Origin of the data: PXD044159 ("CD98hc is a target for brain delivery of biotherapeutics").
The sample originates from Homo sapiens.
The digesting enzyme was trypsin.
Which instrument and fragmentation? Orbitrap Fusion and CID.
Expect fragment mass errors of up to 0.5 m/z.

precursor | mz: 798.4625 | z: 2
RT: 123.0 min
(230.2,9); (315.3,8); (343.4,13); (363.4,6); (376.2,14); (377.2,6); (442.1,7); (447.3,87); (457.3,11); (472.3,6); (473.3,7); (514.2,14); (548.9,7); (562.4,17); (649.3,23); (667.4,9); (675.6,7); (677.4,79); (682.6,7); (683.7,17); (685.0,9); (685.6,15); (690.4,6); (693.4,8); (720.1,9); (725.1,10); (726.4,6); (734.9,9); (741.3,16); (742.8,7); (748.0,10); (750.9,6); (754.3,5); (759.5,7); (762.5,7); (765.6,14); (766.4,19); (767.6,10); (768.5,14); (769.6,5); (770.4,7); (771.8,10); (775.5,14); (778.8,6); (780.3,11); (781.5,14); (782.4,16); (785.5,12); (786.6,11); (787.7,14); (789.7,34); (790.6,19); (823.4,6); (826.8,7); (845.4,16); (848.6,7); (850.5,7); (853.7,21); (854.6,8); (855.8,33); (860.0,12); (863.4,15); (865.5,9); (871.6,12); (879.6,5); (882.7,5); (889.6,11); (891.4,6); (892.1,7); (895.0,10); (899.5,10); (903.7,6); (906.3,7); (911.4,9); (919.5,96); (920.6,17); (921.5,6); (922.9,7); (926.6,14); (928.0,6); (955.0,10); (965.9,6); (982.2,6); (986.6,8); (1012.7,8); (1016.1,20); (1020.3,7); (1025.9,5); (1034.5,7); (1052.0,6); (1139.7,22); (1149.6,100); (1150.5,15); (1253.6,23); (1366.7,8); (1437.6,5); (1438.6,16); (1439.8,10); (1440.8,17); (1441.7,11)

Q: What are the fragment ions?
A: 376.2 y1+ +K[TMT6plex], 447.3 y2+ +A, 562.4 y3+ +D, 675.6 y4+ +L, 919.5 y6+ +PF, 1139.7 y8+ +GY, 1253.6 y9+ +N, 343.4 b1+ +[TMT6plex]-L, 457.3 b2+ +N, 514.2 b3+ +G, 677.4 b4+ +Y, 1034.5 b7+ +PFL, 1149.6 b8+ +D, 315.3 a1+, 649.3 a4+, 789.7 parent-H2O++, 920.6 y6+ M+1, 1150.5 b8+ M+1

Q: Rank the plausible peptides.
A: [TMT6plex]-LNGYPFLDAK[TMT6plex]
Estimated confidence: 99%

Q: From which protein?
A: H(+)/Cl(-) exchange transporter 3 (CLCN3, P51790), residues 636 to 645.

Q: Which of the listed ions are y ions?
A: y1, y2, y3, y4, y6, y8 and y9.

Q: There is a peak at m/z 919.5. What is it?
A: The peak at m/z 919.5 comes from y6+, that is, the last 6 residues (PFLDAK), charge 1+.